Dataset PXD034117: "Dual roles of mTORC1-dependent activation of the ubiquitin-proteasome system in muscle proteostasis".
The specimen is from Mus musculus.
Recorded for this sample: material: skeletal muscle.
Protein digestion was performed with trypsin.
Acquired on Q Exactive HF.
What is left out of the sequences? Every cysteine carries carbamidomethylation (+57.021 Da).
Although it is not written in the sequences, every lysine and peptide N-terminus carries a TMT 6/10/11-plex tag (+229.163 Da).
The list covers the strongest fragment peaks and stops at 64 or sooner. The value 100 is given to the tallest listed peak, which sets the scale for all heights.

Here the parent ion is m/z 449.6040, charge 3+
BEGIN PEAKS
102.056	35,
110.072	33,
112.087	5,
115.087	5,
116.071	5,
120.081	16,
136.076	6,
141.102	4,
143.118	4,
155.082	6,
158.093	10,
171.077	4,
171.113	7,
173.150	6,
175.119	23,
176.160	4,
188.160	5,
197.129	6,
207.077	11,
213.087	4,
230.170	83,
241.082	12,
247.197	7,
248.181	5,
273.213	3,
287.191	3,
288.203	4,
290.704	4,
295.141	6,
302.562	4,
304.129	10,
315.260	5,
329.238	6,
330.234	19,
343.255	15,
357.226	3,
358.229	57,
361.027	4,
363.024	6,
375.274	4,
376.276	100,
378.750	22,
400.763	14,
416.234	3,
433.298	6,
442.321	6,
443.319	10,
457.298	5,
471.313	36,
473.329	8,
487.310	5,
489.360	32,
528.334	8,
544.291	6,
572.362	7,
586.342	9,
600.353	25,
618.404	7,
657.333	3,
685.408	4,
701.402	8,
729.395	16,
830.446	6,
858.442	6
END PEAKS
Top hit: QLEEEIK
Probability correct: 50%
Runners-up: QIEEEIK, probability 50%
Precursor neutral mass: 1345.790 Da
Ions assigned for the first candidate:
ion	m/z
y1	376.276
y2	489.360
y3	618.404
b1	358.229
b2	471.313
b3	600.353
b4	729.395
b5	858.442
a1	330.234
a2	443.319
a3	572.362
a4	701.402
a5	830.446
imm E	102.056
intact tag	230.170